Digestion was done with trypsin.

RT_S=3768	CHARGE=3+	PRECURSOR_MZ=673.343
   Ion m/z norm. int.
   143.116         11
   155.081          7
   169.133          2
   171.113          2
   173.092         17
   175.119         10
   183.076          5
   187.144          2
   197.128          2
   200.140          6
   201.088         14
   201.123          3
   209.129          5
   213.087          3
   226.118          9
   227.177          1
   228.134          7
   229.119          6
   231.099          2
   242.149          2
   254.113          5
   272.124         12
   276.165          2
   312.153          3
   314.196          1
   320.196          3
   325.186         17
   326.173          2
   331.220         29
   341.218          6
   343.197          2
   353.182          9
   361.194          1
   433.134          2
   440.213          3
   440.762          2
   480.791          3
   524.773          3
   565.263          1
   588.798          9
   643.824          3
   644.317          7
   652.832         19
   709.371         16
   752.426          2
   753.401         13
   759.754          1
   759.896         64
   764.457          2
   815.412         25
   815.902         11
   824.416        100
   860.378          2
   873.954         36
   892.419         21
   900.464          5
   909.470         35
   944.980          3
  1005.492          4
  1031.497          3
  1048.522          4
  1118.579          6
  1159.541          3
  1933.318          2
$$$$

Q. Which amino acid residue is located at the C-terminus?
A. Arginine, symbol R.

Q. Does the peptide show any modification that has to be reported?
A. The answer is no.

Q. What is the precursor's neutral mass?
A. A neutral mass of 2017.007 Da follows from (m/z − 1.00728) × 3.

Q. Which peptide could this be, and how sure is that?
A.
- EAAVETIQQMFPQVDRR (very strong, 99%)

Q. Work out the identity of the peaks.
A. {"175.12": "y1", "331.22": "y2", "524.77": "y8^2", "588.80": "y9^2", "652.83": "y10^2", "709.37": "y11^2", "759.90": "y12^2", "824.42": "y13^2", "873.95": "y14^2", "909.47": "y15^2", "944.98": "y16^2", "201.09": "b2", "272.12": "b3", "314.20": "y2-NH3", "752.43": "y6-H2O", "753.40": "y6-NH3", "900.46": "y7-NH3", "1031.50": "y8-NH3", "643.82": "y10-H2O^2", "644.32": "y10-NH3^2", "815.41": "y13-H2O^2", "815.90": "y13-NH3^2", "183.08": "b2-H2O", "254.11": "b3-H2O", "353.18": "b4-H2O", "173.09": "a2", "143.12": "int. AV-CO", "171.11": "int. AV", "200.14": "int. QV-CO", "201.12": "int. VE-CO", "213.09": "int. ET-H2O", "226.12": "int. PQ", "228.13": "int. QV", "229.12": "int. VE", "231.10": "int. ET", "242.15": "int. IQ", "325.19": "int. PQV", "343.20": "int. TIQ", "440.21": "int. PQVD"}

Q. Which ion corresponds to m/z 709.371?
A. The ion at m/z 709.371 is y11^2, corresponding to the last 11 residues (IQQMFPQVDRR), charge 2+.

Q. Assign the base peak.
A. m/z 824.416 is assigned as y13^2, that is, the last 13 residues (ETIQQMFPQVDRR), charge 2+.

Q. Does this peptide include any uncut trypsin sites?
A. 1 altogether: after R16.